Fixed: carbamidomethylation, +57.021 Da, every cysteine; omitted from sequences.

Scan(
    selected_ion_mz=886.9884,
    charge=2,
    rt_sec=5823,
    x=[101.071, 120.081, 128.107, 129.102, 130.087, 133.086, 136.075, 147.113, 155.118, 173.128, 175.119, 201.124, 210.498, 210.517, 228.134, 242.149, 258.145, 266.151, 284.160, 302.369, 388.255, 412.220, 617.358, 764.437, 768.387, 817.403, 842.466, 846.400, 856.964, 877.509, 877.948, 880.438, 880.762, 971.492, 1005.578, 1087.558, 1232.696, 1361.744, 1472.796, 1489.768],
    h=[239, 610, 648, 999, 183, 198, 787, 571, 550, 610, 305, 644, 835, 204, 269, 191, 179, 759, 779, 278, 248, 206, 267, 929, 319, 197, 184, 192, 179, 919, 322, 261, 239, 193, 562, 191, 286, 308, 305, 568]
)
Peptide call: (+42.01)-LQQENLQIFTQLQK 0.90
PTMs: acetylation on the N-terminus
Elemental formula: C79H129N21O25
Error: +8.7 ppm
Backbone bonds with an ion: 9 of 13
Neutral mass: 1771.962 Da
Order not fixed by the main ion series: L1-Q2, N5-L6, T10-Q11, L12-Q13
Assigned peaks: {"immonium Q": 101.071, "immonium F": 120.081, "a1": 128.107, "y1-H2O": 129.102, "y1-NH3": 130.087, "y1": 147.113, "int. NL": 228.134, "int. LQ": 242.149, "y2-NH3": 258.145, "b2-H2O": 266.151, "b2": 284.160, "y3": 388.255, "b3": 412.220, "y5": 617.358, "y6": 764.437, "b6": 768.387, "y7": 877.509, "y8": 1005.578, "y10": 1232.696, "y11": 1361.744, "y12-NH3": 1472.796}

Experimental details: Biological source: Homo sapiens. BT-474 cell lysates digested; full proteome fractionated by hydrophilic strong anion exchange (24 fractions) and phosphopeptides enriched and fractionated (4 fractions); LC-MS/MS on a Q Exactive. Digestion: trypsin. Dissociation method: HCD.